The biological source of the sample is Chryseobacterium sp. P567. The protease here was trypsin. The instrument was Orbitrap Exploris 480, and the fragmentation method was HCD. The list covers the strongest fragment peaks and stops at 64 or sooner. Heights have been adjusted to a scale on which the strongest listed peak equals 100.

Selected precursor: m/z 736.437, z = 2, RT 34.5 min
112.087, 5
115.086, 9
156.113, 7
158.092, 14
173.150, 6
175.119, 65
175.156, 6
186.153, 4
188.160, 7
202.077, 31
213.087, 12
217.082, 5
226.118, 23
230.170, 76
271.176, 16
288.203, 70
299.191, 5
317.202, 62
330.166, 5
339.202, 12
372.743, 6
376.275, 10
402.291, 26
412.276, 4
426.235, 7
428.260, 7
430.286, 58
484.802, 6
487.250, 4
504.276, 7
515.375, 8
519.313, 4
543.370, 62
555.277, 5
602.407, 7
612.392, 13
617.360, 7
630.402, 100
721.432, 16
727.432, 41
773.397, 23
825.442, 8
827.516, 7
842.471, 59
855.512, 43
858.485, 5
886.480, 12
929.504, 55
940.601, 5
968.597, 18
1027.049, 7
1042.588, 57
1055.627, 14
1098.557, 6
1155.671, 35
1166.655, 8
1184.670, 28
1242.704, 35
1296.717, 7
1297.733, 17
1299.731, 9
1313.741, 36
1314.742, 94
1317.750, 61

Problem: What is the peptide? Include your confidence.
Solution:
#1 (+229.16)-SILSPQLSELR	secure, 99%

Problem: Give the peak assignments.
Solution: y1 +R (175.119), y2 +L (288.203), y4 +SE (504.276), y5 +L (617.360), y7 +PQ (842.471), y8 +S (929.504), y9 +L (1042.588), y10 +I (1155.671), b1 +(+229.16)-S (317.202), b2 +I (430.286), b3 +L (543.370), b4 +S (630.402), b6 +PQ (855.512), b7 +L (968.597), b8 +S (1055.627), b9 +E (1184.670), y1-NH3 (158.092), y2-NH3 (271.176), y4-NH3 (487.250), y7-NH3 (825.442), b2-H2O (412.276), b4-H2O (612.392), b9-H2O (1166.655), a2 (402.291), a3 (515.375), a4 (602.407), a6 (827.516), a7 (940.601), precursor-H2O++ (727.432), internal SE (217.082), internal PQ (226.118), internal LSE (330.166), internal PQL (339.202), internal LSPQ (426.235), internal PQLSE (555.277), Imm-R-NH3 (112.087), tag ion (230.170)

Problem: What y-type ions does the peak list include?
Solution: y1, y2, y4, y5, y7, y8, y9 and y10.